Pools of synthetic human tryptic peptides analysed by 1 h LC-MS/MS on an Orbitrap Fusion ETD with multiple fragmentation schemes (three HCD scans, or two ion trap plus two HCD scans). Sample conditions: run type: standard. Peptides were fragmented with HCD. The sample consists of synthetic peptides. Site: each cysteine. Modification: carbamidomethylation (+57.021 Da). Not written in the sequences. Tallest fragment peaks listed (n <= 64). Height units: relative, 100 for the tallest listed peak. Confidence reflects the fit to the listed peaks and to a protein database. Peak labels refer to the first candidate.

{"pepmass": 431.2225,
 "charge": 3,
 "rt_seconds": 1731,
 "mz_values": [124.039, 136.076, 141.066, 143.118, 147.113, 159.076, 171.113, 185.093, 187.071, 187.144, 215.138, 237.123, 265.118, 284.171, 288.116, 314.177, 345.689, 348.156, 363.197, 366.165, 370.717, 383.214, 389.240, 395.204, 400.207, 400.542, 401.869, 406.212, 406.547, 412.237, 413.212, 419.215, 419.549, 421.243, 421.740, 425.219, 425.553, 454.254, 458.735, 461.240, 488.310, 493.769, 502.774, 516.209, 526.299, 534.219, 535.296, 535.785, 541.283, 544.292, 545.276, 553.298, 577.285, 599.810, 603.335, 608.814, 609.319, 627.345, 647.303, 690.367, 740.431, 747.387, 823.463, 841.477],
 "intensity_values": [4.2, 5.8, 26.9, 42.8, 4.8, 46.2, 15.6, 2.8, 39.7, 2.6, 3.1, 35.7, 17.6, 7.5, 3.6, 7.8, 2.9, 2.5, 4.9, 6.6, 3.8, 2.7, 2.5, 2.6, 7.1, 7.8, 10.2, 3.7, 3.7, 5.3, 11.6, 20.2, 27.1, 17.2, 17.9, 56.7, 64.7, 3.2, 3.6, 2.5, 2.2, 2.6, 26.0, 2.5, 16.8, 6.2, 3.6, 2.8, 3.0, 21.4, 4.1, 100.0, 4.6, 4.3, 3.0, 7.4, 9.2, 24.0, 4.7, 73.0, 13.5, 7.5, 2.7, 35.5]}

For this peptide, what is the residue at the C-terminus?
K, lysine.

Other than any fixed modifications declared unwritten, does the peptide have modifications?
No, none.

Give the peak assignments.
y9²⁺ at 553.298, precursor-H2O³⁺ isotope at 425.553, precursor-H2O³⁺ at 425.219, a2 at 159.076, b2 at 187.071, int. TY-CO at 237.123, y7 at 841.477, y8²⁺ at 502.774, y5 at 627.345, y9-H2O²⁺ at 544.292, int. TY at 265.118, y7²⁺ at 421.243, y4 at 526.299, y6 at 740.431, y3 at 413.212, y10-H2O²⁺ isotope at 609.319, y5²⁺ at 314.177, y2 at 284.171, y10-H2O²⁺ at 608.814, int. TYT at 366.165, b5-H2O at 534.219, Y immonium at 136.076, y7-H2O²⁺ at 412.237, y1 at 147.113, b6-H2O at 647.303, y6²⁺ at 370.717, b3 at 288.116, int. TL at 215.138, y7-H2O at 823.463, y3-H2O at 395.204, y8-H2O²⁺ at 493.769, int. TL-CO at 187.144, int. TYT-H2O at 348.156

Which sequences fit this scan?
GETYTLTLEHK
Certainty: 99%

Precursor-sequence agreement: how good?
That is an error of +0.1 ppm, since the calculated m/z is 431.2225.

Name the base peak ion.
m/z: 553.298 | Ion: y9²⁺ | Description: the last 9 residues (TYTLTLEHK), charge 2+

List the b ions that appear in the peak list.
b2 and b3.